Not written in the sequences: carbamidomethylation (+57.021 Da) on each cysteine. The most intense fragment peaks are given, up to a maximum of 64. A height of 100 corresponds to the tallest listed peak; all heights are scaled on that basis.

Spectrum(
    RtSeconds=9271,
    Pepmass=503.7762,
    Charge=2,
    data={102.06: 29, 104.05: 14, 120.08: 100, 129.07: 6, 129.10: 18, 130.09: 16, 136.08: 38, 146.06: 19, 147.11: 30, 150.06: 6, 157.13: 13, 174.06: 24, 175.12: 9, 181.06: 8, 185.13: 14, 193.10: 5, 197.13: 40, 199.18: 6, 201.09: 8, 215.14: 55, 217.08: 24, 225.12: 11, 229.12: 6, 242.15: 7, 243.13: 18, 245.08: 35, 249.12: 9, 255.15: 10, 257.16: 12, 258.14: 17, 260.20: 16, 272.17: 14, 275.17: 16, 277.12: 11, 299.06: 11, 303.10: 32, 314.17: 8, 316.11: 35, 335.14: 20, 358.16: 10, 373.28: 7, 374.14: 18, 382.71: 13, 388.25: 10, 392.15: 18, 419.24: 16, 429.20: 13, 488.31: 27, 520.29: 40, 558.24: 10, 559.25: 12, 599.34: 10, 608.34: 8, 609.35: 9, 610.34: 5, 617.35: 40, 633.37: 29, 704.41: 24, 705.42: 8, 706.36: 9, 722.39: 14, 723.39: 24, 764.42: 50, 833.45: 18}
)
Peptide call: ELFEDLLK
Confidence: 50%
Could also be: EIFEDLLK - 50%
These differ only by I and L, which have the same mass.
Assigned peaks, assuming the first: 147.11 (y_1) | 260.20 (y_2) | 373.28 (y_3) | 488.31 (y_4) | 617.35 (y_5) | 764.42 (y_6) | 382.71 (y_6^2+) | 243.13 (b_2) | 129.10 (y_1-H2O) | 130.09 (y_1-NH3) | 599.34 (y_5-H2O) | 225.12 (b_2-H2O) | 102.06 (a_1) | 215.14 (a_2) | 358.16 (internal EDL) | 392.15 (internal FED) | 120.08 (immonium F)
Likely co-fragmented peptide: DEALELINGYIQK (3+), giving 245.08 (b_2) | 275.17 (y_2) | 316.11 (b_3) | 388.25 (y_3) | 429.20 (b_4) | 558.24 (b_5) | 608.34 (y_5) | 722.39 (y_6)

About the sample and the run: Experimental condition: organism: Gallus gallus; fraction: high-pH fraction 7. The enzyme used for digestion was trypsin. The instrument was Q Exactive, and the fragmentation method was HCD.